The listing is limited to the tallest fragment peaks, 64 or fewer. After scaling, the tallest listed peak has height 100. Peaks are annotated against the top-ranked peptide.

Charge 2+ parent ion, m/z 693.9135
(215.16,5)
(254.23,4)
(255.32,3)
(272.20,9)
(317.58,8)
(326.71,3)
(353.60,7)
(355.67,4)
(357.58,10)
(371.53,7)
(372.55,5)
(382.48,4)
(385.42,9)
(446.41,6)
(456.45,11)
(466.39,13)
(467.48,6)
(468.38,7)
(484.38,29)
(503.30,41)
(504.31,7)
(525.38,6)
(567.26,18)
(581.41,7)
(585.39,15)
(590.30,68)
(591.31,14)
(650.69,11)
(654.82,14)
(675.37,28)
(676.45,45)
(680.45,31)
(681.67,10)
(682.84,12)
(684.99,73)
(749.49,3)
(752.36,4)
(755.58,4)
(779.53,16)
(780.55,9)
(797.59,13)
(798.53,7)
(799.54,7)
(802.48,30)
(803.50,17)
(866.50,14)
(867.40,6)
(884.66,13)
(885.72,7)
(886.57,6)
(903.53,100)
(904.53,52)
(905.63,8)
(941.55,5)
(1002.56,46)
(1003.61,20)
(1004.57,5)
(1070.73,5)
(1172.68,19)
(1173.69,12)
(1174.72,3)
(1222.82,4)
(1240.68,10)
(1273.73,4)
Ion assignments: 446.41 is y4; 503.30 is y5; 590.30 is y6; 802.48 is y8; 903.53 is y9; 1002.56 is y10; 1172.68 is y12; 1273.73 is y13; 215.16 is b2; 272.20 is b3; 385.42 is b4; 484.38 is b5; 585.39 is b6; 797.59 is b8; 884.66 is b9; 941.55 is b10; 1070.73 is b11; 1240.68 is b13; 254.23 is b3-H2O; 466.39 is b5-H2O; 567.26 is b6-H2O; 680.45 is b7-H2O; 779.53 is b8-H2O; 866.50 is b9-H2O; 1222.82 is b13-H2O; 456.45 is a5; 684.99 is parent-H2O^2+; 504.31 is y5 M+1; 591.31 is y6 M+1; 780.55 is b8-H2O M+1; 798.53 is b8 M+1; 803.50 is y8 M+1; 867.40 is b9-H2O M+1; 885.72 is b9 M+1; 904.53 is y9 M+1; 1003.61 is y10 M+1; 1173.69 is y12 M+1
Peptide matches:
#1 LTGLVTLVSGEGLK [99%]
Elemental formula: C62H111N15O20 | Error: -0.4 ppm | From protein: NAD(P)H-quinone oxidoreductase chain 5 (ndhF, Q55429) | Position in protein: 640-653 | Observed mass: 1385.812 Da | Termini: one end was not made by the enzyme

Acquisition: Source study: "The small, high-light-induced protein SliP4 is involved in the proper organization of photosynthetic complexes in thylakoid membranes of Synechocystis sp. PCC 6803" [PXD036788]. The biological source of the sample is Synechocystis sp. PCC 6803. Anti-FLAG pull-down of SliP4:3xFLAG from solubilised membranes, clear-native/SDS-PAGE, Coomassie-stained bands/spots excised, in-gel trypsin digestion; LTQ Orbitrap Velos with CID ion-trap MS/MS. Protease used: trypsin. MS used: LTQ Orbitrap Velos. The fragment scans are low resolution (about ±0.5 m/z).